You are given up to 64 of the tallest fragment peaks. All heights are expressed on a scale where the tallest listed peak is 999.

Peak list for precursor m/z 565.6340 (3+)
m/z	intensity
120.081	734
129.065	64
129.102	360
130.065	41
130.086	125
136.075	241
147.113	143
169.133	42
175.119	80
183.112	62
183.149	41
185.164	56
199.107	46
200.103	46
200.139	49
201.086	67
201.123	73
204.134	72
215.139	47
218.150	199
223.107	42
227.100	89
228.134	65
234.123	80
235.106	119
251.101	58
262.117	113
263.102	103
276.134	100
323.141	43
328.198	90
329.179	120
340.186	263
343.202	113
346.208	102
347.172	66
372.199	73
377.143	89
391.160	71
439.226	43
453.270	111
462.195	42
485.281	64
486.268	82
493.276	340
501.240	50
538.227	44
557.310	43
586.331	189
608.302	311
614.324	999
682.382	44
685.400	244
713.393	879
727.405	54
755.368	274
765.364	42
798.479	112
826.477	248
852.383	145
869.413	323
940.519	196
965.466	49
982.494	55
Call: GASRLEVLNFDFQAK - 99%
Mods: none
Calculated mass: 1693.8788 Da
Precursor mass error: +0.8 ppm
Cleavages seen: 12 of 14
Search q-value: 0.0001
Observed mass: 1693.880 Da
Labelled peaks: 120.081: immonium F, 129.065: b2, 129.102: y1-H2O, 130.086: y1-NH3, 147.113: y1, 200.103: internal QA, 200.139: y2-H2O, 201.123: y2-NH3, 218.150: y2, 228.134: internal LN, 234.123: internal NF-CO, 235.106: internal FD-CO, 262.117: internal NF, 263.102: internal FD, 276.134: internal FQ, 328.198: y3-H2O, 329.179: y3-NH3, 346.208: y3, 347.172: internal FQA, 372.199: b4, 377.143: internal NFD, 391.160: internal DFQ, 462.195: internal DFQA, 485.281: b5, 486.268: internal SRLE, 493.276: y4, 538.227: internal FDFQ, 586.331: a6, 608.302: y5, 614.324: b6, 685.400: a7, 713.393: b7, 755.368: y6, 798.479: a8, 826.477: b8, 852.383: y7-NH3, 869.413: y7, 940.519: b9, 965.466: y8-NH3, 982.494: y8

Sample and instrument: Digested with trypsin.